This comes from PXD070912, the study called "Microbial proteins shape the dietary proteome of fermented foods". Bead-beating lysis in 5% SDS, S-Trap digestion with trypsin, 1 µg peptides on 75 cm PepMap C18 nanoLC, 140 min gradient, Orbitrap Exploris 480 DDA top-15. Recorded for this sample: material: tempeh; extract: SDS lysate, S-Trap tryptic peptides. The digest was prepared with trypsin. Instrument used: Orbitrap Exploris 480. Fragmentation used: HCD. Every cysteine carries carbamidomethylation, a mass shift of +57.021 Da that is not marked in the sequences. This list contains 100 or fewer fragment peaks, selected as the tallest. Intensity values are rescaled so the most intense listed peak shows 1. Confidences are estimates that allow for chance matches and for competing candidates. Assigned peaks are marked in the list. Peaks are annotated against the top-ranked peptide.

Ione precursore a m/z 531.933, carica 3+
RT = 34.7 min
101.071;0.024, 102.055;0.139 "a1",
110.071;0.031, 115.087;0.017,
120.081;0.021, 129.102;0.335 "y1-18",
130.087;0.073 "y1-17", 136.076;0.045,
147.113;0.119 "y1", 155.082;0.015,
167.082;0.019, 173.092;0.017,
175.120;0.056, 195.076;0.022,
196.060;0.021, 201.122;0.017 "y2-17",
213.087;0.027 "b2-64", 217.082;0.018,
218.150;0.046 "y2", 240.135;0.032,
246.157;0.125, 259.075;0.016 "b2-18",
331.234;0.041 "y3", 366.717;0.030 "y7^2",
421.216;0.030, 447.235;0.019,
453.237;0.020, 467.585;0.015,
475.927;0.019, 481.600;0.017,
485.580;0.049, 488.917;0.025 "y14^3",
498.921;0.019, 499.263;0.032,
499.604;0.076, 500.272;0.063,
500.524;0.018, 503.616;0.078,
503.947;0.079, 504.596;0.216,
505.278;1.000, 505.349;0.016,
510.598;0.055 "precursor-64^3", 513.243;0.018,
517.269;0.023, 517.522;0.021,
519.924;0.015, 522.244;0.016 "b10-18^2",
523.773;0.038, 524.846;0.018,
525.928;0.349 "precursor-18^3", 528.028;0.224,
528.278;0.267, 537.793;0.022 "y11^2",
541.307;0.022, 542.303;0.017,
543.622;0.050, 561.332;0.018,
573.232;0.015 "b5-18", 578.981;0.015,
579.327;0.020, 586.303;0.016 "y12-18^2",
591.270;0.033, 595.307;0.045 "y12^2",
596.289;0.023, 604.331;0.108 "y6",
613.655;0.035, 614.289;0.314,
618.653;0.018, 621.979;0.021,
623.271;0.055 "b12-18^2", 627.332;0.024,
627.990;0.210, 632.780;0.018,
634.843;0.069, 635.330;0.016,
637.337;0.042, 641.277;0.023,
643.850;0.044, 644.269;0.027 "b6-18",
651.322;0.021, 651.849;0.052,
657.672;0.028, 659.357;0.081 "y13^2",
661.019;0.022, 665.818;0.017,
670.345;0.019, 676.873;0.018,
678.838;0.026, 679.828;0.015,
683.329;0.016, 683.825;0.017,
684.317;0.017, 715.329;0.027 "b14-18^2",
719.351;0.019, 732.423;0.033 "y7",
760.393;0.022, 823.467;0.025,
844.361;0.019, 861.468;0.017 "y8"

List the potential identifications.
EM[Oxidation]KDAAAEKASDIAK [99%]